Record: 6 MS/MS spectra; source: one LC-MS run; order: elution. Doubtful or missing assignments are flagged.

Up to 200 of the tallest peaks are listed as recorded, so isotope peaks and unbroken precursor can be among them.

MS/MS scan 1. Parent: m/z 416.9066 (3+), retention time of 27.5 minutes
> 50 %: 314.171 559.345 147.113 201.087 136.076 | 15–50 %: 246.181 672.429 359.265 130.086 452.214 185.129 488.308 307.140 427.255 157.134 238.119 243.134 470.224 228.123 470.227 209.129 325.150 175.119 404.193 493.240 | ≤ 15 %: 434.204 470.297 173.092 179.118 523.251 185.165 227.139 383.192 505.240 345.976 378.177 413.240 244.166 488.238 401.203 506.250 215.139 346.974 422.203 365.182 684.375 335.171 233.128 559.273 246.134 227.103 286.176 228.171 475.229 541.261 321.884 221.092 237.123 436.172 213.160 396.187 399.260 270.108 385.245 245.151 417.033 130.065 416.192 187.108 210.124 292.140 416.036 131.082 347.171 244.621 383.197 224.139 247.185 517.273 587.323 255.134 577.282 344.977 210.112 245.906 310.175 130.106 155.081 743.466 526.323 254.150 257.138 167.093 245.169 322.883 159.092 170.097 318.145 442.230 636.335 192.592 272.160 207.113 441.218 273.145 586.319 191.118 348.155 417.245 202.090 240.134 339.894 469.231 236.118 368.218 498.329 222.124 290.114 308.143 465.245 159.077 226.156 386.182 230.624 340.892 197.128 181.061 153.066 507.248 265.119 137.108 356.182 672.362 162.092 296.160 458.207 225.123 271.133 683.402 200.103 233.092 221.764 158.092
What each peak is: 130.086 (y1-NH3+) | 147.113 (y1+) | 210.112 (b2++) | 228.171 (y2-H2O+) | 244.621 (b3-H2O++) | 246.181 (y2+) | 247.185 (y2+ M+1) | 254.150 (internal SAL-H2O) | 272.160 (internal SAL) | 296.160 (internal LAE-H2O) | 314.171 (internal LAE) | 359.265 (y3+) | 401.203 (b2-H2O+) | 413.240 (internal AELV) | 427.255 (internal LAEL) | 470.297 (y4-H2O+) | 488.238 (b3-H2O+) | 488.308 (y4+) | 506.250 (b3+) | 559.273 (b4-H2O+) | 559.345 (y5+) | 577.282 (b4+) | 672.362 (b5-H2O+) | 672.429 (y6+) | 743.466 (y7+)
Shortlist:
1. K(hex)QSALAELVK (prob. 90%)

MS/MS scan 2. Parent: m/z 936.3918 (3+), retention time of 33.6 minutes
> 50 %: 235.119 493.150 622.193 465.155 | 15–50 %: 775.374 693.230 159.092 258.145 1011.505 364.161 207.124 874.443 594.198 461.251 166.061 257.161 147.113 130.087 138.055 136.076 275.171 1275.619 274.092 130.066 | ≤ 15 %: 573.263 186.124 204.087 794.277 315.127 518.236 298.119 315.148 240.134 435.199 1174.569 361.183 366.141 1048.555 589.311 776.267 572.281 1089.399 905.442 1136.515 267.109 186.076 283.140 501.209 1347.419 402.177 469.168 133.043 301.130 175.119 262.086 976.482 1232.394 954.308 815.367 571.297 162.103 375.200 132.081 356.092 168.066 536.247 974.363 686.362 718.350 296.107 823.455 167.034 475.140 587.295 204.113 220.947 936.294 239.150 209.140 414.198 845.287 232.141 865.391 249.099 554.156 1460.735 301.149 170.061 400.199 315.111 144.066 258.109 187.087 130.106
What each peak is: 130.087 (y1-NH3+) | 133.043 (imm. C(cam)) | 136.076 (imm. Y) | 147.113 (y1+) | 159.092 (imm. W) | 186.124 (internal GK) | 207.124 (internal PH-CO) | 235.119 (internal PH) | 249.099 (internal HE-H2O) | 257.161 (y2-H2O+) | 258.109 (internal EQ) | 258.145 (y2-NH3+) | 262.086 (internal TC(cam)) | 267.109 (internal HE) | 275.171 (y2+) | 301.130 (internal YH) | 301.149 (internal DGK) | 315.148 (internal QW) | 356.092 (b3+) | 364.161 (internal PHE) | 400.199 (internal YHV) | 402.177 (internal TYH) | 414.198 (internal VGEQ) | 435.199 (internal PHEA) | 461.251 (y3+) | 465.155 (a4+) | 475.140 (b4-H2O+) | 493.150 (b4+) | 501.209 (internal GEQW) | 536.247 (internal PHEAT) | 554.156 (internal C(cam)YDD) | 571.297 (y4-H2O+) | 572.281 (y4-NH3+) | 589.311 (y4+) | 594.198 (a5+) | 622.193 (b5+) | 693.230 (b6+) | 718.350 (y5+) | 775.374 (y6+) | 776.267 (b7-H2O+) | 794.277 (b7+) | 874.443 (y7+) | 954.308 (b8+) | 1011.505 (y8+) | 1174.569 (y9+) | 1232.394 (b10+) | 1275.619 (y10+) | 1347.419 (b11+) | 1460.735 (y12+)
Shortlist:
1. C(pyrocam)DPHEATC(cam)YDDGKTYHVGEQWQK (prob. 70%)

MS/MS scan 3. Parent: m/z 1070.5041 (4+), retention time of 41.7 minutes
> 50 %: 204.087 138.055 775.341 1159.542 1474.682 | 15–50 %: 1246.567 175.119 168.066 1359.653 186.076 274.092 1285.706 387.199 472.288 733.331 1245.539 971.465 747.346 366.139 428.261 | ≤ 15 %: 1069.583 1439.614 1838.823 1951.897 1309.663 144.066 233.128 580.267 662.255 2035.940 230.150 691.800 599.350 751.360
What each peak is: 175.119 (y1+) | 230.150 (internal TK) | 387.199 (y3+) | 580.267 (y10++) | 662.255 (b5+) | 691.800 (b12++) | 733.331 (y6+) | 747.346 (a6+) | 775.341 (b6+) | 971.465 (b8+) | 1159.542 (y10+) | 1245.539 (b11+) | 1246.567 (y11+) | 1359.653 (y12+) | 1439.614 (b13+) | 1474.682 (y13+) | 1838.823 (b17+) | 1951.897 (b18+) | 2035.940 (b19-NH3+)
Shortlist:
1. REEC(cam)SIPVC(cam)GGHGVTAQLTPYSSSTKN(deam)LSPSLESC(cam)VPDR picked at isotope +2 (prob. 85%)

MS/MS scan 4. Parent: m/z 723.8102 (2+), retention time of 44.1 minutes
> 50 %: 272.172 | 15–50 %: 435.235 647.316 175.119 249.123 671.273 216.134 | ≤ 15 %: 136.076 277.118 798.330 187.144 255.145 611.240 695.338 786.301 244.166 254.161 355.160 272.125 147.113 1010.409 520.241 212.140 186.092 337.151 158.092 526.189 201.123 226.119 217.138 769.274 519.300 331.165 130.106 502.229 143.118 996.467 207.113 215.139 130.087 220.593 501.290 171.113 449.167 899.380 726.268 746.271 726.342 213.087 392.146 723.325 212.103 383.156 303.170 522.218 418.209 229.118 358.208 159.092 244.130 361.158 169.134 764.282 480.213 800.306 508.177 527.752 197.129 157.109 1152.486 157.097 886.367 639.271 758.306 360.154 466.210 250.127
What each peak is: 136.076 (imm. Y) | 157.097 (internal GV) | 157.109 (y1-H2O+) | 158.092 (y1-NH3+) | 175.119 (y1+) | 213.087 (internal PD) | 249.123 (a2+) | 250.127 (a2+ M+1) | 254.161 (y2-H2O+) | 255.145 (y2-NH3+) | 272.125 (internal DGV) | 272.172 (y2+) | 277.118 (b2+) | 392.146 (b3+) | 418.209 (y3-NH3+) | 435.235 (y3+) | 449.167 (b4+) | 647.316 (y5+) | 769.274 (y6-NH3+) | 786.301 (y6+) | 800.306 (b7+) | 899.380 (y7+) | 1152.486 (y10-H2O+)
Shortlist:
1. FEDGVLDPDYPR plus an aluminium ion in place of three protons (+23.958 Da), site not determined (prob. 90%)

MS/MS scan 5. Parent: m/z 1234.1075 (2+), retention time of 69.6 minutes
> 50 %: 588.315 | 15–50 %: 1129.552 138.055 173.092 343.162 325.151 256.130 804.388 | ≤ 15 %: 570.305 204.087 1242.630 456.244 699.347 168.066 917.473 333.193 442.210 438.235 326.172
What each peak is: 173.092 (b2+) | 256.130 (b3-H2O+) | 326.172 (internal IPD) | 333.193 (y2+) | 343.162 (b4-H2O+) | 442.210 (internal PGTW) | 456.244 (b5-H2O+) | 570.305 (y5-H2O+) | 588.315 (y5+) | 699.347 (y6-H2O+) | 804.388 (y7+) | 917.473 (y8+) | 1129.552 (y10+) | 1242.630 (y11+)
Shortlist:
1. TATSIFQDDFVIPDISEPGTWK (prob. 90%)

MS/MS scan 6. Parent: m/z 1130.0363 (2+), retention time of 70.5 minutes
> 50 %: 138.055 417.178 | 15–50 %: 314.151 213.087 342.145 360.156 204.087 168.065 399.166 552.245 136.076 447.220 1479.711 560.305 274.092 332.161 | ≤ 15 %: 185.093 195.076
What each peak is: 136.076 (imm. Y) | 185.093 (a2+) | 195.076 (b2-H2O+) | 213.087 (b2+) | 332.161 (a3+) | 342.145 (b3-H2O+) | 360.156 (b3+) | 399.166 (b4-H2O+) | 417.178 (b4+) | 447.220 (y4+) | 560.305 (y5+) | 1479.711 (y13+)
Shortlist:
1. (+26)-EGFGYLSPTGTTEFWLGNEK (prob. 40%)

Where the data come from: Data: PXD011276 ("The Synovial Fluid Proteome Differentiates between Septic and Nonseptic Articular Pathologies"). The sample was taken from Equus caballus. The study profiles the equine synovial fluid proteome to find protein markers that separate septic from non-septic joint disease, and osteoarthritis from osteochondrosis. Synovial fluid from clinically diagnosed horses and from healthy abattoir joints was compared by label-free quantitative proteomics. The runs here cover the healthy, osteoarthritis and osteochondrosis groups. Recorded for this sample: material: synovial fluid; health: osteoarthritis; extract: ProteoMiner low-abundance protein enrichment, on-bead tryptic digest. The digesting enzyme was trypsin. Mass spectrometer used: Q Exactive.